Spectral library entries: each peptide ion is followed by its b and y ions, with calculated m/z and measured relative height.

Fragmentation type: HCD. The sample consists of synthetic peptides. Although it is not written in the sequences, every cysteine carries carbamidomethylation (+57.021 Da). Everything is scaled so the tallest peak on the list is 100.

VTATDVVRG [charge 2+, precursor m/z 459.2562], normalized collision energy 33
818.437 <45%> y8
717.389 <100%> y7
646.352 <50%> y6
545.304 <28%> y5
488.235 <1%> b5
430.277 <35%> y4
359.198 <3%> y7^2
331.209 <8%> y3
323.680 <1%> y6^2
232.140 <4%> y2
201.123 <19%> b2

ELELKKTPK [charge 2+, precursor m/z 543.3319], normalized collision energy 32
478.811 <11%> y8^2
473.308 <21%> y4
422.269 <5%> y7^2
372.177 <23%> b3
371.229 <6%> b6^2
357.747 <10%> y6^2
345.213 <37%> y3
244.166 <100%> y2
243.134 <46%> b2
147.113 <71%> y1

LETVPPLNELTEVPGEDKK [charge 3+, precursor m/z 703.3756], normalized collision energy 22
1002.510 <1%> y9
998.018 <2%> y18^2
993.525 <1%> b9
933.496 <22%> y17^2
882.973 <6%> y16^2
833.438 <100%> y15^2
784.912 <2%> y14^2
673.352 <5%> y6
443.250 <6%> b4
344.182 <10%> b3
275.208 <2%> y2
243.134 <18%> b2

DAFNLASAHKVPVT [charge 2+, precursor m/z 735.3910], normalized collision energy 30
1154.595 <37%> b11
1055.527 <19%> b10
1022.599 <5%> y10
927.432 <6%> b9
909.515 <17%> y9
838.478 <10%> y8
751.446 <4%> y7
680.409 <8%> y6
677.878 <3%> y13^2
675.862 <14%> b13^2
642.359 <8%> y12^2
632.304 <5%> b6
626.328 <13%> b12^2
577.801 <13%> b11^2
568.825 <9%> y11^2
561.267 <20%> b5
543.350 <9%> y5
528.267 <2%> b10^2
511.803 <3%> y10^2
455.261 <2%> y9^2
448.183 <29%> b4
415.255 <8%> y4
334.140 <22%> b3
316.187 <100%> y3
219.134 <6%> y2
187.071 <14%> b2
120.066 <2%> y1
110.071 <1%> Imm-H

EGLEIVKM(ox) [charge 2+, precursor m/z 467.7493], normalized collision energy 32
805.449 <5%> y7
748.427 <4%> y6
635.343 <37%> y5
542.282 <1%> b5
506.301 <46%> y4
429.198 <6%> b4
393.217 <70%> y3
374.717 <1%> y6^2
300.155 <11%> b3
294.148 <100%> y2
187.071 <24%> b2
166.053 <25%> y1

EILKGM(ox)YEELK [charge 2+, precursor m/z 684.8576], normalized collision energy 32
1222.602 <6%> b10
1126.581 <30%> y9
1109.518 <18%> b9
1013.497 <54%> y8
980.476 <14%> b8
885.402 <100%> y7
828.381 <6%> y6
688.370 <4%> b6
681.345 <16%> y5
620.336 <15%> y10^2
563.794 <56%> y9^2
541.334 <4%> b5
518.282 <9%> y4
507.252 <51%> y8^2
389.239 <14%> y3
356.218 <11%> b3
260.197 <60%> y2
243.134 <91%> b2
147.113 <59%> y1

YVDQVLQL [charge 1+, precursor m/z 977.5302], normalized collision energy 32
846.436 <4%> b7
718.377 <12%> b6
605.293 <55%> b5
506.225 <100%> b4
378.166 <38%> b3
373.245 <7%> y3
263.139 <70%> b2
260.160 <13%> y2